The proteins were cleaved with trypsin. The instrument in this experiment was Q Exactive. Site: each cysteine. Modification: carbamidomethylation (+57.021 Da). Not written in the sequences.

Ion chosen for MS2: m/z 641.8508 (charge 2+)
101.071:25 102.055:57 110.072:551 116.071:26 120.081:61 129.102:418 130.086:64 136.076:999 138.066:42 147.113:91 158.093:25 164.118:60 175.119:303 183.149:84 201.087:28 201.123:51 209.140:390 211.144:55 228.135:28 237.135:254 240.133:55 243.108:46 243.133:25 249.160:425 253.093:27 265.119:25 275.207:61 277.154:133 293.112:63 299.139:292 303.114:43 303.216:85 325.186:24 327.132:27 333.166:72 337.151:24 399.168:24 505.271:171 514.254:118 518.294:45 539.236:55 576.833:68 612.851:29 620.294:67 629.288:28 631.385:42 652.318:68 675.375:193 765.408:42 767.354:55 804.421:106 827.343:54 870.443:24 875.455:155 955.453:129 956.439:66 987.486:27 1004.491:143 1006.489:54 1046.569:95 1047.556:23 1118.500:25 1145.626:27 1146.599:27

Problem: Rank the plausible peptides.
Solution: HVNGMLLNEKK [99%]

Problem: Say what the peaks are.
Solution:
  147.11 y1
  275.21 y2
  518.29 y4
  631.39 y5
  1046.57 y9
  1145.63 y10
  237.14 b2
  539.24 b5
  652.32 b6
  765.41 b7
  129.10 y1-H2O
  130.09 y1-NH3
  333.17 b3-H2O
  209.14 a2
  303.11 NGM internal
  102.06 E immonium
  110.07 H immonium